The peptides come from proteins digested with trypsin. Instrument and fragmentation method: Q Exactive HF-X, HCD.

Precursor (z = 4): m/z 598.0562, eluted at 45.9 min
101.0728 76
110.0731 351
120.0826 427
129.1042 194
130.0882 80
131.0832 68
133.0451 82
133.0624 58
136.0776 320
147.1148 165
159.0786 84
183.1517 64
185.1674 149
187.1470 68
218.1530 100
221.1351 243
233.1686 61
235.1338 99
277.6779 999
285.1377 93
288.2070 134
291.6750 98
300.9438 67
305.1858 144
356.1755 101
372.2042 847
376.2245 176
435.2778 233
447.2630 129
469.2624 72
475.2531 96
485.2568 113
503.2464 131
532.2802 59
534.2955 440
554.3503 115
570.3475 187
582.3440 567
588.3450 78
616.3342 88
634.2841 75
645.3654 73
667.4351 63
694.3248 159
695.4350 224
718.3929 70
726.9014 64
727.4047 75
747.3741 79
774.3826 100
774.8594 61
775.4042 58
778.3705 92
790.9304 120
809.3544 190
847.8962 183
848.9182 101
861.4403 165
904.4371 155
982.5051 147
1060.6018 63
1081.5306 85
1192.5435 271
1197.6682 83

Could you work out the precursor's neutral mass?
2388.196 Da, the result of (m/z minus 1.00728) times 4.

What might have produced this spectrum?
TRNPIIFAFHPSAQN(deam)C(cam)SAASAK - very strong

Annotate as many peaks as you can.
101.0728	Imm-Q
110.0731	Imm-H
120.0826	Imm-F
129.1042	y1-H2O
130.0882	y1-NH3
131.0832	internal SA-CO
133.0451	Imm-C(cam)
147.1148	y1
159.0786	internal SA
218.1530	y2
235.1338	b4++
285.1377	internal FH
291.6750	b5++
305.1858	y3
356.1755	internal AFH
372.2042	b3
376.2245	y4
447.2630	y5
469.2624	b4
503.2464	internal FAFH
534.2955	y6
554.3503	a5
582.3440	b5
667.4351	a6
694.3248	y7
695.4350	b6
718.3929	b13-NH3++
726.9014	b13++
727.4047	b13++ isotope
790.9304	b14++
809.3544	y8
847.8962	y16++
904.4371	y17++
1060.6018	b9
1192.5435	y12
1197.6682	b10

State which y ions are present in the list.
y1, y2, y3, y4, y5, y6, y7, y8, y12, y16 and y17.

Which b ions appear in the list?
b3, b4, b5, b6, b9, b10, b13 and b14.

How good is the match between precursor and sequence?
We calculate m/z 598.0484, so the error is +13.1 ppm.

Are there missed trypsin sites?
n = 1; after R2.